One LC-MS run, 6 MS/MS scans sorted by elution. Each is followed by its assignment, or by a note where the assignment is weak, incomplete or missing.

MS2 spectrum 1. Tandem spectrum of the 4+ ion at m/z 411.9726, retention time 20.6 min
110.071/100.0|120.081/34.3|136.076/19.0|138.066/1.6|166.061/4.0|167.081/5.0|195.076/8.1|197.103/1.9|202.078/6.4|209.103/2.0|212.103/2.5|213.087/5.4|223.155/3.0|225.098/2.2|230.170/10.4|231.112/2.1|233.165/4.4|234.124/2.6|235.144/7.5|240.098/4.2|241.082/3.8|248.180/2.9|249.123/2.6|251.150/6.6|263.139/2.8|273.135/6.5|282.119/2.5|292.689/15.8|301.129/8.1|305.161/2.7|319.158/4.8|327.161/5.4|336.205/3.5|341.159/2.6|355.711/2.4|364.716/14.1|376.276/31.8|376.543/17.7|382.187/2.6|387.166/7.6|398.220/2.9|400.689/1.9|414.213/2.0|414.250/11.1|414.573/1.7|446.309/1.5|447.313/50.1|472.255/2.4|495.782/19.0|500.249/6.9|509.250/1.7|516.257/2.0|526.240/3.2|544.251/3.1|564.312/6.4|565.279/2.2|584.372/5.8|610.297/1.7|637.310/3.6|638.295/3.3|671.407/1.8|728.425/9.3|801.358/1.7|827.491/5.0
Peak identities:
* 376.276 = y1
* 447.313 = y2
* 584.372 = y3
* 292.689 = y3²⁺
* 671.407 = y4
* 336.205 = y4²⁺
* 728.425 = y5
* 364.716 = y5²⁺
* 827.491 = y6
* 414.250 = y6²⁺
* 495.782 = y7²⁺
* 564.312 = y8²⁺
* 376.543 = y8³⁺
* 355.711 = y5-H2O²⁺
* 240.098 = b2-H2O
* 241.082 = b2-NH3
* 387.166 = b3-H2O
* 500.249 = b4-H2O
* 637.310 = b5-H2O
* 638.295 = b5-NH3
* 319.158 = b5-H2O²⁺
* 801.358 = b6-NH3
* 400.689 = b6-H2O²⁺
* 197.103 = int(SH-CO)
* 209.103 = int(HA)
* 223.155 = int(LH-CO)
* 225.098 = int(SH)
* 235.144 = int(YV-CO)
* 251.150 = int(LH)
* 263.139 = int(YV)
* 273.135 = int(HY-CO)
* 282.119 = int(GSH)
* 301.129 = int(HY)
* 398.220 = int(FLH)
* 414.213 = int(LHY)
* 110.071 = imm. H
* 120.081 = imm. F
* 136.076 = imm. Y
* 230.170 = whole tag
Best candidate: QEFLHYVGSHAK[+229.1629] (confidence 99%)

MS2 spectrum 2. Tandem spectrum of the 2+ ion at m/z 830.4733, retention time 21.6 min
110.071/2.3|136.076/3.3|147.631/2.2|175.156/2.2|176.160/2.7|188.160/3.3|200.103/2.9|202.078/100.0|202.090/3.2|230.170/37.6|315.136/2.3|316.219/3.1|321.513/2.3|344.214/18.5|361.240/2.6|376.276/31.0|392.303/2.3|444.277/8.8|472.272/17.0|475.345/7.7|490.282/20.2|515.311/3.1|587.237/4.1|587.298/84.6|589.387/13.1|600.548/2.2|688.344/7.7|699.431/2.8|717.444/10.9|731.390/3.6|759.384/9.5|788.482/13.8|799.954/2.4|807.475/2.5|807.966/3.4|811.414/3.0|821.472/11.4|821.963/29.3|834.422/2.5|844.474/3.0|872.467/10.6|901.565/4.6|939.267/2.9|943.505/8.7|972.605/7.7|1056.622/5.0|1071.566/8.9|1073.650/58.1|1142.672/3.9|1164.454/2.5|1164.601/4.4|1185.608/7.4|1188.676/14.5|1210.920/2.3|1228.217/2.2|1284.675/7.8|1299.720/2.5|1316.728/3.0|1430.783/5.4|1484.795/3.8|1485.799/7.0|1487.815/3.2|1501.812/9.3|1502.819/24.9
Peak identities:
* 376.276 = y1
* 475.345 = y2
* 589.387 = y3
* 717.444 = y4
* 788.482 = y5
* 901.565 = y6
* 972.605 = y7
* 1073.650 = y8
* 1188.676 = y9
* 1316.728 = y10
* 344.214 = b1
* 472.272 = b2
* 587.298 = b3
* 688.344 = b4
* 759.384 = b5
* 872.467 = b6
* 943.505 = b7
* 1071.566 = b8
* 1185.608 = b9
* 1284.675 = b10
* 699.431 = y4-H2O
* 1056.622 = y8-NH3
* 1299.720 = y10-NH3
* 316.219 = a1
* 444.277 = a2
* 731.390 = a5
* 844.474 = a6
* 821.472 = precursor-H2O²⁺
* 821.963 = precursor-NH3²⁺
* 200.103 = int(AQ)
* 230.170 = whole tag
Best candidate: [+229.1629]-NQN[+0.9840]TALAQNVK[+229.1629] (confidence 99%)

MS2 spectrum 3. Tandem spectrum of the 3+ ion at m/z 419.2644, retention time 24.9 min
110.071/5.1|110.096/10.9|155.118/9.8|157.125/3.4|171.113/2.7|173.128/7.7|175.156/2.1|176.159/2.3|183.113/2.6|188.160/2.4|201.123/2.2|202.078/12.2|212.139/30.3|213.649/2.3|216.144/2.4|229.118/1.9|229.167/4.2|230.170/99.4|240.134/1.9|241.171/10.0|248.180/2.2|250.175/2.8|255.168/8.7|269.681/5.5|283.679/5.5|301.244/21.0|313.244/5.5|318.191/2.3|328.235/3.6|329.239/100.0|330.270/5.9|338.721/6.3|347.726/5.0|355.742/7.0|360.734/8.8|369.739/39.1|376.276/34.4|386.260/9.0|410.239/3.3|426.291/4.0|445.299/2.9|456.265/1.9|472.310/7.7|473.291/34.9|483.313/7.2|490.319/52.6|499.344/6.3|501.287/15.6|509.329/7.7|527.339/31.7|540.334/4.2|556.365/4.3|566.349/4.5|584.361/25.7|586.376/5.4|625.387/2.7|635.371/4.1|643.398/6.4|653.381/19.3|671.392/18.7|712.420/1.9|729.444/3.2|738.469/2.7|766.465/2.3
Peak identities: no ion series assigned
Best candidate: no reliable match

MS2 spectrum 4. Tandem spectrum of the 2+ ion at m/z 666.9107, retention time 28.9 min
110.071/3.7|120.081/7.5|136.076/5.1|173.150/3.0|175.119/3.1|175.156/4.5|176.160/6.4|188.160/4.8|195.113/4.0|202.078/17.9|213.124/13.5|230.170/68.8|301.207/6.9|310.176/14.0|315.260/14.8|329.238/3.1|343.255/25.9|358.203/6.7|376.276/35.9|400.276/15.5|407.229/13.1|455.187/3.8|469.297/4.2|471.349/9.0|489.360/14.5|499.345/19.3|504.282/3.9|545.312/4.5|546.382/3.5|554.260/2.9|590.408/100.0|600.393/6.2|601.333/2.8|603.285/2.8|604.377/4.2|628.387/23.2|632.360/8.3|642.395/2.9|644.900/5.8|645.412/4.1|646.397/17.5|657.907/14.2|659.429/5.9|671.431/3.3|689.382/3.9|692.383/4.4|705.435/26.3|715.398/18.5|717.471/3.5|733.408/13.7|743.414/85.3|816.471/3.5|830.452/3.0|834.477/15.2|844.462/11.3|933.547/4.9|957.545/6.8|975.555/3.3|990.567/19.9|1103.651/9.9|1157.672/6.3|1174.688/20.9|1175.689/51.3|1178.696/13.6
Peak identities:
* 376.276 = y1
* 489.360 = y2
* 590.408 = y3
* 705.435 = y4
* 834.477 = y5
* 933.547 = y6
* 990.567 = y7
* 343.255 = b1
* 400.276 = b2
* 499.345 = b3
* 628.387 = b4
* 743.414 = b5
* 844.462 = b6
* 957.545 = b7
* 816.471 = y5-H2O
* 315.260 = a1
* 471.349 = a3
* 600.393 = a4
* 657.907 = precursor-H2O²⁺
* 230.170 = whole tag
Best candidate: [+229.1629]-LGVEN[+0.9840]TIK[+229.1629] (confidence 99%)

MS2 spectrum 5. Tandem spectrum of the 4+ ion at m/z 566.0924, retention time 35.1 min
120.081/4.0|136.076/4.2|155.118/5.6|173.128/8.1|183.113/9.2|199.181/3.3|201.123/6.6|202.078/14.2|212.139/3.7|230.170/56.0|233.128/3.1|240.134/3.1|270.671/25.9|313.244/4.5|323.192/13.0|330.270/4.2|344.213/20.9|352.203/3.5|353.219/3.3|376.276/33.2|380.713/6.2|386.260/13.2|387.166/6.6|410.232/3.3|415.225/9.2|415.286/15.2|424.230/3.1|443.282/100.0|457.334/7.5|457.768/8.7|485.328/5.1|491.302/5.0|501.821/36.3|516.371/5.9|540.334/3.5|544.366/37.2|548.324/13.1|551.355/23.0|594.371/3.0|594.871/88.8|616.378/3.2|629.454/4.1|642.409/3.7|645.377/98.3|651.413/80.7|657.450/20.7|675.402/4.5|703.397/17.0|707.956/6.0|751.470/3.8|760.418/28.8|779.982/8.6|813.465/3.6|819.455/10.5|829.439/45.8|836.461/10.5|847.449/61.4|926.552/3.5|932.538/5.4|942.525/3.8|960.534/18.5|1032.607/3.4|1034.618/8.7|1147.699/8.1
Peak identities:
* 376.276 = y1
* 491.302 = y2
* 548.324 = y3
* 645.377 = y4
* 323.192 = y4²⁺
* 501.821 = y5²⁺
* 551.355 = y6²⁺
* 594.871 = y7²⁺
* 651.413 = y8²⁺
* 707.956 = y9²⁺
* 751.470 = y10²⁺
* 779.982 = y11²⁺
* 344.213 = b1
* 443.282 = b2
* 540.334 = b3
* 703.397 = b4
* 760.418 = b5
* 847.449 = b6
* 960.534 = b7
* 642.409 = y8-H2O²⁺
* 829.439 = b6-H2O
* 942.525 = b7-H2O
* 415.286 = a2
* 675.402 = a4
* 819.455 = a6
* 932.538 = a7
* 173.128 = int(SI-CO)
* 183.113 = int(SI-H2O)
* 201.123 = int(SI)
* 457.334 = int(VK[+229.1629])
* 544.366 = int(SVK[+229.1629])
* 657.450 = int(LSVK[+229.1629])
* 136.076 = imm. Y
* 230.170 = whole tag
Best candidate: [+229.1629]-NVPYGSILSVK[+229.1629]PGDK[+229.1629] (confidence 99%)

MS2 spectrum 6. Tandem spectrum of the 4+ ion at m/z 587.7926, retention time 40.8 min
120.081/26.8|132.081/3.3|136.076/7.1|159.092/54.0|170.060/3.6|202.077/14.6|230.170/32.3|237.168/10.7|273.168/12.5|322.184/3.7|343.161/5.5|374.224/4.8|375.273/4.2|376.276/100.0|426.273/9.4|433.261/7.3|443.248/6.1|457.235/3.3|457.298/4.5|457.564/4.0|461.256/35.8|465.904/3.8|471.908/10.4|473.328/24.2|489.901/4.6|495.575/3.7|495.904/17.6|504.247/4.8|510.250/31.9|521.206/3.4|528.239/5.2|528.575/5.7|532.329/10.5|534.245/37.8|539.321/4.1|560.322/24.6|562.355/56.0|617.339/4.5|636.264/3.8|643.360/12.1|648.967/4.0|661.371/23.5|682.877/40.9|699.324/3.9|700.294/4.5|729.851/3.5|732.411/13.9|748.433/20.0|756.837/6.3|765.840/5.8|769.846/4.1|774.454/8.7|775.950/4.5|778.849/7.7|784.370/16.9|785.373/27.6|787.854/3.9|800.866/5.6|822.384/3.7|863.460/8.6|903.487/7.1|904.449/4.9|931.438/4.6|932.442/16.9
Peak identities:
* 376.276 = y1
* 562.355 = y2
* 748.433 = y3
* 863.460 = y4
* 787.854 = y10²⁺
* 374.224 = b2
* 461.256 = b3
* 560.322 = b4
* 661.371 = b5
* 774.454 = b6
* 273.168 = y2-NH3²⁺
* 778.849 = y10-H2O²⁺
* 443.248 = b3-H2O
* 643.360 = b5-H2O
* 433.261 = a3
* 532.329 = a4
* 159.092 = imm. W
* 230.170 = whole tag
Best candidate: [+229.1629]-GSSVTLIEQTSDDWWK[+229.1629] with a calcium ion in place of two protons (+37.947 Da); the site is not settled (confidence 90%)

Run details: The sample derives from Chryseobacterium sp. P567. A doxycycline-degrading bacterium, Chryseobacterium sp. WX1, was studied to understand the molecular basis of doxycycline degradation. Cells were grown in triplicate in degradation medium with or without doxycycline (50 mg/L) for 24 h, and proteomes were compared by TMT-labelled quantitative proteomics, with the pooled TMT sample fractionated into 14 runs. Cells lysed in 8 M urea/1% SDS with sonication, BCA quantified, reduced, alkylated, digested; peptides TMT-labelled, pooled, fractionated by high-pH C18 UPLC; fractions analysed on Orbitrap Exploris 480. Sample details: strain: WX1; material: cells; time: 24 h; medium: doxycycline degradation medium. Enzyme used for proteolysis: trypsin. For these measurements the instrument was Orbitrap Exploris 480 and fragmentation was done by HCD.